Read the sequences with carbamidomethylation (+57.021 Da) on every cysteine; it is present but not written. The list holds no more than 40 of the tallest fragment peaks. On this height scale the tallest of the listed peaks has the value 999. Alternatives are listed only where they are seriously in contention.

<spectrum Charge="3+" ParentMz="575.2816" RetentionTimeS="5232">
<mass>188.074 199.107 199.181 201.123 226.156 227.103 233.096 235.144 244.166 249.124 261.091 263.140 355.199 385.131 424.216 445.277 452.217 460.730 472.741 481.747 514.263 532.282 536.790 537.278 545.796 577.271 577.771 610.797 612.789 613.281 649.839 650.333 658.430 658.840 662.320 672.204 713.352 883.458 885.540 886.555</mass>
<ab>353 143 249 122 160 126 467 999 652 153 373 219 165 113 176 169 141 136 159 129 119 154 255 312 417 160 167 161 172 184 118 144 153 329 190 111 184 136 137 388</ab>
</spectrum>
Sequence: MEFPEPVISIAVEPK and a calcium ion in place of two protons (+37.947 Da), position not fixed by the fragments
Assignment confidence: tentative, 40%
Other contenders: -
Observed mass: 1722.823 Da
Ions assigned:
226.156: y2-18
233.096: a2
244.166: y2
261.091: b2
355.199: y3-18
649.839: y12-18(2+)
650.333: y12-17(2+)
658.840: y12(2+)
672.204: b5

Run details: Sample details: organism: Escherichia coli prey with Bdellovibrio bacteriovorus predator; strain: B. bacteriovorus HD100 Δbd0875 on E. coli S17-1; material: empty bdelloplasts enriched by Percoll gradient; genotype: predator deletion of bd0875 (MIDAS adhesin). The peptides result from digestion with trypsin. These are HCD spectra acquired on Q Exactive.